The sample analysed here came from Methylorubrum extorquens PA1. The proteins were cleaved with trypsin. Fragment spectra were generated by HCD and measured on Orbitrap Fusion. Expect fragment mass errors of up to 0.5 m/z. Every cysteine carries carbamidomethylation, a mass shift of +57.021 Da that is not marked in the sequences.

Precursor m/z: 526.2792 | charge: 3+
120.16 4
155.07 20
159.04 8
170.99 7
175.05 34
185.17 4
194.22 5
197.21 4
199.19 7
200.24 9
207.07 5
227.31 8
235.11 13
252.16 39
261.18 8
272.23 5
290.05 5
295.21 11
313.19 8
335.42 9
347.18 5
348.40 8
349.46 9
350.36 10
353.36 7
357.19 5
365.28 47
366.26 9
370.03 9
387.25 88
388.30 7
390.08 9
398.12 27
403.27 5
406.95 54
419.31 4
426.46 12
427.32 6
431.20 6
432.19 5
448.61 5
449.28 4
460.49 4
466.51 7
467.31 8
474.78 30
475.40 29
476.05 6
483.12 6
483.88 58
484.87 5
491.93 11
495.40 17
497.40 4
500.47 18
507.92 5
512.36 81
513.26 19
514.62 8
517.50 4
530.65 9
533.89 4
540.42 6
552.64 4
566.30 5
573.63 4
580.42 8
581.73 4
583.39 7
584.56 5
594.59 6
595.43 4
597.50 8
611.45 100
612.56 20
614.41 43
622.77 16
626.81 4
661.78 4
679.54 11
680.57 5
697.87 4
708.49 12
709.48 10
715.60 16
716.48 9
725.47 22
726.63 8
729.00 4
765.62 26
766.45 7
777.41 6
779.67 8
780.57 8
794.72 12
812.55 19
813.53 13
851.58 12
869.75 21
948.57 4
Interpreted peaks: y1 +R 175.05 | y3 +PD 387.25 | y4 +I 500.47 | y5 +N 614.41 | y6 +T 715.60 | y7 +P 812.55 | y7 2+ 406.95 | y8 +G 869.75 | y9 2+ +P 483.88 | b2 +NH 252.16 | b3 +L 365.28 | b4 +F 512.36 | b5 +V 611.45 | b6 +P 708.49 | b7 +G 765.62 | y2-H2O 272.23 | b2-NH3 235.11 | b4-NH3 495.40 | immonium F 120.16 | b3 isotope 366.26 | y3 isotope 388.30 | b4 isotope 513.26 | b5 isotope 612.56 | y6 isotope 716.48 | b7 isotope 766.45 | y7 isotope 813.53
Top candidate: NHLFVPGPTNIPDR [0.99]
Chemical formula: C71H109N21O20 | Calculated monoisotopic mass: 1575.8158 Da | Backbone bonds with an ion: 11 of 13 | Taxon: Methylorubrum extorquens | Measured neutral mass: 1575.816 Da